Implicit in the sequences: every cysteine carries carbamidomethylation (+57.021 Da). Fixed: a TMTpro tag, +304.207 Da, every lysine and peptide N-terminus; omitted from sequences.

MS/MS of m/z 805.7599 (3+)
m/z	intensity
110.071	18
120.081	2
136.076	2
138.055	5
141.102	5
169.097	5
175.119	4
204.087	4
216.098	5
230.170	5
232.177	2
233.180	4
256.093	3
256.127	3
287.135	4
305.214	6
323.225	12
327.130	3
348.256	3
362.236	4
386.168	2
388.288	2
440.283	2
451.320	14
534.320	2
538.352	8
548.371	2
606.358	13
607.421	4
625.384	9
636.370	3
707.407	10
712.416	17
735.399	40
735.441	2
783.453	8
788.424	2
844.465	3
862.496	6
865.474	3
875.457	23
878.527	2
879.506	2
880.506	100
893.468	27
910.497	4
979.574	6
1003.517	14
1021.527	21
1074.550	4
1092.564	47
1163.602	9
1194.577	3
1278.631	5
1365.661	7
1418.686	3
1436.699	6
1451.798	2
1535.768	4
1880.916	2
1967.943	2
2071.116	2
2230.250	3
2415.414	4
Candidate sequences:
  GPFEASQAADSAVPASSSK (very high)
Explained intensity: 80%
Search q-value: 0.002
Residues whose order the peaks leave open: P2-F3, A5-S6
Peak assignments: y1 451.320; y2 538.352; y3 625.384; y4 712.416; y5 783.453; y6 880.506; y7 979.574; b1 362.236; b3 606.358; b4 735.399; b6 893.468; b7 1021.527; b8 1092.564; b9 1163.602; b10 1278.631; b11 1365.661; b12 1436.699; b13 1535.768; y6-H2O 862.496; b5-H2O 788.424; b6-H2O 875.457; b7-H2O 1003.517; b8-H2O 1074.550; b12-H2O 1418.686; a4 707.407; a6 865.474; int PA-CO 141.102; int PA 169.097; int SQ 216.098; int PAS 256.127; int ASQ 287.135; int QAAD 386.168; imm(F) 120.081; whole tag 305.214

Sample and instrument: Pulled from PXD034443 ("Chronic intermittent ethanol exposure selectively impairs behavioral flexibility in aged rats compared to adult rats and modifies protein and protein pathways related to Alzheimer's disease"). Sample: Rattus norvegicus. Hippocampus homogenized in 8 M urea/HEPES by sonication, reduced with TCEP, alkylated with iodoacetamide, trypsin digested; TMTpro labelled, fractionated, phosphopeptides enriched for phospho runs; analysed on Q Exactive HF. The sample: material: hippocampus; time: aged (70 weeks old at start); tmt mix: ethanol gavage and water gavage rats; fraction: 23. Proteins were subjected to digestion with trypsin. Instrument for these spectra: Q Exactive HF.